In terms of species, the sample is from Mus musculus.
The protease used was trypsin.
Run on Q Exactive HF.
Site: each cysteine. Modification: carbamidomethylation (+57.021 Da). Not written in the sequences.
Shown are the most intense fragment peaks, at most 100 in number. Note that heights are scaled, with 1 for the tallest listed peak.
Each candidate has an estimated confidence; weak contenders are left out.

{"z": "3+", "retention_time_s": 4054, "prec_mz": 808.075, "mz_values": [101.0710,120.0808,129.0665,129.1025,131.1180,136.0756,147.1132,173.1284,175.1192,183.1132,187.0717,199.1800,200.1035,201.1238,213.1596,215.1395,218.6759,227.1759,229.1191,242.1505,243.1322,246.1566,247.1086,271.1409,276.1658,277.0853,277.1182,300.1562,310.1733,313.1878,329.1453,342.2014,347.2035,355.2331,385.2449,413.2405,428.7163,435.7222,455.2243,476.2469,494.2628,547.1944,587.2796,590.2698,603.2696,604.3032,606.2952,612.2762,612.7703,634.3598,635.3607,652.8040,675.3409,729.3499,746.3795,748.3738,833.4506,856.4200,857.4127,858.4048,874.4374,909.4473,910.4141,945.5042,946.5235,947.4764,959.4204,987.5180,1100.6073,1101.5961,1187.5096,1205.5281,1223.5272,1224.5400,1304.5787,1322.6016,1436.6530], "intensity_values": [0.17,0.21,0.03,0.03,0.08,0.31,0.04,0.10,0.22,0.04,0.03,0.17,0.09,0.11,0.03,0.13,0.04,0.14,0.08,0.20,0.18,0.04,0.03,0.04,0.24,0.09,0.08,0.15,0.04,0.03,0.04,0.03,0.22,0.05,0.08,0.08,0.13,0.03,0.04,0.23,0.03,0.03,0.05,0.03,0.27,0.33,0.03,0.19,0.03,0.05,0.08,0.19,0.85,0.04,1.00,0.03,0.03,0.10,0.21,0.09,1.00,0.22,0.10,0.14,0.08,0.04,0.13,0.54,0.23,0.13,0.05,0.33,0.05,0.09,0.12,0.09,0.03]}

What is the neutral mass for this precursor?
The neutral mass is 2421.203 Da, from (m/z − 1.00728) × 3.

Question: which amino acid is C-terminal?
R (arginine).

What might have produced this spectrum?
LEGLSENTDYTVLLQAAQEATR (99%)

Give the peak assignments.
m/z 101.0710: Q immonium
m/z 136.0756: Y immonium
m/z 173.1284: internal LS-CO
m/z 175.1192: y1
m/z 183.1132: internal LS-H2O
m/z 187.0717: internal EG
m/z 199.1800: internal LL-CO
m/z 200.1035: internal QA
m/z 201.1238: internal LS
m/z 213.1596: internal VL
m/z 215.1395: a2
m/z 227.1759: internal LL
m/z 242.1505: internal LQ
m/z 243.1322: b2
m/z 271.1409: internal QAA
m/z 276.1658: y2
m/z 300.1562: b3
m/z 313.1878: internal LQA
m/z 329.1453: internal AQE
m/z 347.2035: y3
m/z 355.2331: internal LLQ
m/z 385.2449: a4
m/z 413.2405: b4
m/z 428.7163: y8-H2O^2
m/z 476.2469: y4
m/z 494.2628: y9^2
m/z 587.2796: y5-NH3
m/z 604.3032: y5
m/z 675.3409: y6
m/z 729.3499: y7-NH3
m/z 746.3795: y7
m/z 856.4200: y8-H2O
m/z 857.4127: y8-NH3
m/z 874.4374: y8
m/z 959.4204: b9
m/z 987.5180: y9
m/z 1100.6073: y10
m/z 1205.5281: b11-H2O
m/z 1223.5272: b11
m/z 1304.5787: b12-H2O
m/z 1322.6016: b12

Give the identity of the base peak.
The peak at m/z 746.3795 is assigned to y7, which represents the last 7 residues (AAQEATR), charge 1+.

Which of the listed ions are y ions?
y1, y2, y3, y4, y5, y6, y7, y8, y9 and y10.

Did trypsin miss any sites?
Missed cleavages: none.